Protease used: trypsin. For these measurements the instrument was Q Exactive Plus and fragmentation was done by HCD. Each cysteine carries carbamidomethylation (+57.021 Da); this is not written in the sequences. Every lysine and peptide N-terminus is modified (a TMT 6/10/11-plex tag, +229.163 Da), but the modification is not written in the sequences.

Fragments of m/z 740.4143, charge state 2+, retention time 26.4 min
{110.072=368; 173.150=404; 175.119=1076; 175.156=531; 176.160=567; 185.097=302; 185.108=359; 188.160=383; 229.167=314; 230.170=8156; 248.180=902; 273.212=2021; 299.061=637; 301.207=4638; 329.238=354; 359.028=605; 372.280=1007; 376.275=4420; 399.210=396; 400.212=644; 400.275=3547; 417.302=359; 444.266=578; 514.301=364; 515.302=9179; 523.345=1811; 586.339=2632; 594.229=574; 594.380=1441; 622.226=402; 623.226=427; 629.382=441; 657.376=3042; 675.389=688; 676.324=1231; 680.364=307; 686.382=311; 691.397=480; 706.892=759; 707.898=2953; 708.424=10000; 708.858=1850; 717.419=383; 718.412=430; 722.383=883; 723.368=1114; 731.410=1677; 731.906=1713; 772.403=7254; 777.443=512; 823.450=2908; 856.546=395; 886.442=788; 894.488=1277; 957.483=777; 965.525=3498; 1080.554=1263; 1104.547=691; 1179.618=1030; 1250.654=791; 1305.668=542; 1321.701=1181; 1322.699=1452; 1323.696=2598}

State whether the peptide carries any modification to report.
Yes, the peptide is modified: deamidation on N6.

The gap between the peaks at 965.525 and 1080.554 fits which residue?
The difference is 115.029, which corresponds to aspartate (D), residue mass 115.027.

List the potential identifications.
{"AVDAAN(deam)NAFK": 0.99}

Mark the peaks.
| m/z | ion |
|---|---|
| 708.424 | y4 |
| 515.302 | b3 |
| 230.170 | whole tag |
| 772.403 | b6 |
| 301.207 | b1 |
| 376.275 | y1 |
| 400.275 | b2 |
| 965.525 | y7 |
| 657.376 | b5 |
| 823.450 | y5 |
| 586.339 | b4 |
| 273.212 | a1 |
| 523.345 | y2 |
| 731.906 | precursor-NH3 2+ |
| 731.410 | precursor-H2O 2+ |
| 594.380 | y3 |
| 894.488 | y6 |
| 1080.554 | y8 |
| 1179.618 | y9 |
| 372.280 | a2 |
| 886.442 | b7 |
| 957.483 | b8 |
| 1104.547 | b9 |
| 691.397 | y4-NH3 |
| 629.382 | a5 |

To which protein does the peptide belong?
Aldehyde dehydrogenase (E8L03_11520, A0ABX6NFZ2), residues 51 to 60 (other genes whose proteins hold it: 1).

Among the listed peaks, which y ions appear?
y1, y2, y3, y4, y5, y6, y7, y8 and y9.

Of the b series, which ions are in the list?
b1, b2, b3, b4, b5, b6, b7, b8 and b9.

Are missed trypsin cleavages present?
Zero.